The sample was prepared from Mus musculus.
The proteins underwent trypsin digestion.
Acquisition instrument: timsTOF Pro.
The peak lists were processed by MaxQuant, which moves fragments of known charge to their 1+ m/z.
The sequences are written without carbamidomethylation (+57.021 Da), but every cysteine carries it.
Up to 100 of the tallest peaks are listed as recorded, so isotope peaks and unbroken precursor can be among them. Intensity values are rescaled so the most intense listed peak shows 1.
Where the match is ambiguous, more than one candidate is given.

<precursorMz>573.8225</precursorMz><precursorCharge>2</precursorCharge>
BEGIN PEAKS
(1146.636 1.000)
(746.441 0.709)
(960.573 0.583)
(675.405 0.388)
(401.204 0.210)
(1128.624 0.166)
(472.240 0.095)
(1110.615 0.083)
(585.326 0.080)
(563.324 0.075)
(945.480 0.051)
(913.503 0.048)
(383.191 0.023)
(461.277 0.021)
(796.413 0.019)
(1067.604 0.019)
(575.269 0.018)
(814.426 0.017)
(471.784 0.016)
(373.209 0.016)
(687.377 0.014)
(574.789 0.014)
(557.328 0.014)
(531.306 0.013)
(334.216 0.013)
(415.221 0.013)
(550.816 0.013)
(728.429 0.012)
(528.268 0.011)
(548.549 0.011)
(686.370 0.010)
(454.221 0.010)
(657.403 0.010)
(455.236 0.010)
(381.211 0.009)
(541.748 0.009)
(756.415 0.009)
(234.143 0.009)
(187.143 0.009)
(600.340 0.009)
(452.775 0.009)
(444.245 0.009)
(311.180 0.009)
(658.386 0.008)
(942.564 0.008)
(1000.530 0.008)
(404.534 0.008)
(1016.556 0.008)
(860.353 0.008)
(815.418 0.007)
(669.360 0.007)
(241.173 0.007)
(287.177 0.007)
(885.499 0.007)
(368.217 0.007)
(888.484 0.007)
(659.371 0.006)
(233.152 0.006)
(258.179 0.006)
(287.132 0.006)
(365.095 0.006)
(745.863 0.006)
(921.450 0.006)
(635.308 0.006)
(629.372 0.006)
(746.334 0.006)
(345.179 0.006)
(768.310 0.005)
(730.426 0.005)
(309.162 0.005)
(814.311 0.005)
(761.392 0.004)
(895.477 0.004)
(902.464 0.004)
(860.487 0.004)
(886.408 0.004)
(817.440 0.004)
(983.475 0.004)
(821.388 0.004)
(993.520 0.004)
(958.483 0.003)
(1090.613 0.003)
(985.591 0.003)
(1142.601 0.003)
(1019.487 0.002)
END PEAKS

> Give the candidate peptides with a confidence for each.
GEK[+86.0368]AITQVSK - good

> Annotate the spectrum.
m/z 234.14: y2+
m/z 373.21: a3+
m/z 383.19: b3-H2O+
m/z 401.20: b3+
m/z 415.22: internal EK[+86.0368]A
m/z 444.25: y4-NH3+
m/z 461.28: y4+
m/z 471.78: y8-H2O++
m/z 472.24: b4+
m/z 557.33: a5+
m/z 585.33: b5+
m/z 657.40: y6-H2O+
m/z 658.39: y6-NH3+
m/z 675.41: y6+
m/z 686.37: b6+
m/z 728.43: y7-H2O+
m/z 746.44: y7+
m/z 796.41: b7-H2O+
m/z 814.43: b7+
m/z 885.50: a8+
m/z 895.48: b8-H2O+
m/z 913.50: b8+
m/z 942.56: y8-H2O+
m/z 960.57: y8+
m/z 1000.53: b9+
m/z 1146.64: prec+

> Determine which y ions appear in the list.
y2, y4, y6, y7 and y8.

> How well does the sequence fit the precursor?
Theoretical m/z = 573.8219, thus error = +1.1 ppm.